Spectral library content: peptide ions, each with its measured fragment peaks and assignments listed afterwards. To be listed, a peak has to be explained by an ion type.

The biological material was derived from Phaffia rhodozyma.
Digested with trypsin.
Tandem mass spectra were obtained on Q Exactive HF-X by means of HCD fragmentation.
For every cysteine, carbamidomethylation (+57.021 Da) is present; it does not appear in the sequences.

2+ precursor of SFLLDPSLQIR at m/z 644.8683
120.081 10 = imm F;
175.119 7 = y1;
199.180 10 = int. LL-CO;
207.113 43 = a2;
227.175 6 = int. LL;
233.165 3 = int. FL-CO;
235.108 56 = b2;
261.160 2 = int. FL;
342.202 8 = int. LLD;
348.191 26 = b3;
357.218 4 = y6^2;
616.378 2 = y5;
696.404 2 = y6-NH3;
713.430 100 = y6;
828.454 24 = y7;
941.541 17 = y8;
1054.626 7 = y9
Est. probability: 99%

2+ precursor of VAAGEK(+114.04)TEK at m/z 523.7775
115.087 6 = int. AA-CO;
129.066 3 = int. AG;
129.102 4 = y1-H2O;
130.086 3 = y1-NH3;
143.081 7 = int. AA;
143.118 69 = a2;
147.113 8 = y1;
171.113 81 = b2;
187.071 2 = int. GE;
200.103 2 = int. AAG;
242.150 8 = b3;
258.109 1 = int. AGE;
258.145 3 = y2-H2O;
276.155 3 = y2;
299.171 1 = b4;
329.145 2 = int. AAGE;
344.193 2 = int. K(+114.04)T;
365.690 2 = y5-H2O^2;
372.187 1 = int. EK(+114.04);
374.696 2 = y5^2;
377.203 9 = y3;
403.206 10 = y6^2;
429.209 3 = int. GEK(+114.04);
429.719 3 = y7-H2O^2;
438.724 30 = y7^2;
455.226 1 = int. EK(+114.04)T-H2O;
465.238 1 = y8-H2O^2;
473.234 3 = int. EK(+114.04)T;
474.243 16 = y8^2;
500.247 5 = int. AGEK(+114.04);
530.257 1 = int. GEK(+114.04)T;
619.341 16 = y4;
748.386 10 = y5;
787.395 3 = y6-H2O;
805.405 52 = y6;
858.432 6 = y7-H2O;
876.442 100 = y7;
929.468 2 = y8-H2O;
947.478 41 = y8
Est. probability: 99%

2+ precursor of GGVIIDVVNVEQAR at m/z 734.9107
175.119 51 = y1;
186.124 14 = a3;
214.118 81 = b3;
299.208 34 = a4;
327.202 54 = b4;
342.202 9 = int. IID;
374.215 10 = y3;
503.257 21 = y4;
602.328 10 = y5;
654.381 11 = b7;
716.369 41 = y6;
815.437 60 = y7;
914.506 38 = y8;
1029.532 100 = y9;
1142.616 69 = y10
Est. probability: 99%

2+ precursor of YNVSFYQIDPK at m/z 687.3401
120.081 16 = imm F;
129.102 13 = y1-H2O;
136.076 64 = imm Y;
147.113 13 = y1;
226.155 10 = y2-H2O;
244.165 68 = y2;
250.118 11 = a2;
261.087 17 = b2-NH3;
278.114 100 = b2;
357.176 7 = int. QID;
359.192 8 = y3;
377.182 10 = b3;
520.240 11 = int. YQID;
763.398 14 = y6;
910.467 19 = y7;
997.497 30 = y8;
1096.566 20 = y9
Est. probability: 99%